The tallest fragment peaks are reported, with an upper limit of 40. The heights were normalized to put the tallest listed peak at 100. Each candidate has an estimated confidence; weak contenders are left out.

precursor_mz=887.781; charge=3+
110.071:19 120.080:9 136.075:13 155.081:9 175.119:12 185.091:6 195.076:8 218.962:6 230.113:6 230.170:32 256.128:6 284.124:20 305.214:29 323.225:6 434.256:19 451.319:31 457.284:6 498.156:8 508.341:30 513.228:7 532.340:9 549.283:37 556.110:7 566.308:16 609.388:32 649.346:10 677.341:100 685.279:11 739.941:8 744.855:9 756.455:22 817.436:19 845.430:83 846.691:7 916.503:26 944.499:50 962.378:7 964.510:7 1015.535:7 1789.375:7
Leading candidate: [+304.2071]-EDQPAVPGETQGDNYFTGK[+304.2071]
Assignment confidence: 99%
Alternatives: none in contention
Elemental formula: C104[13C]14H179N25[15N]4O40; Monoisotopic mass: 2660.3215 Da; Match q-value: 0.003; Protein: WD repeat-containing protein 3 (Wdr3, Q8BHB4); Organism: Mus musculus; Precursor neutral mass: 2660.321 Da; Order not shown by the fragments: P4-A5, P7-Y15
Matched peaks:
120.080	imm(F)
136.075	imm(Y)
155.081	internal-PG
230.113	internal-TQ
284.124	internal-PGE
305.214	whole tag
434.256	b1
451.319	y1
508.341	y2
513.228	internal-PGETQ
549.283	b2
609.388	y3
649.346	a3
677.341	b3
756.455	y4
817.436	a5
845.430	b5
916.503	a6
944.499	b6

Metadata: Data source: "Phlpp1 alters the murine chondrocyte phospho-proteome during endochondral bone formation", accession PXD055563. The material is from Mus musculus. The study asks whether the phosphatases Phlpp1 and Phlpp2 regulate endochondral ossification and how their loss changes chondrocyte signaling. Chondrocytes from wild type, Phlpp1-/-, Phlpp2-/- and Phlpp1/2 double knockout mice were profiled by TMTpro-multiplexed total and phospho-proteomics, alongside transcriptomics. The sample: material: chondrocytes; extract: total protein (unenriched); fraction: 03. Proteins were subjected to digestion with trypsin. Spectra from Orbitrap Fusion Lumos.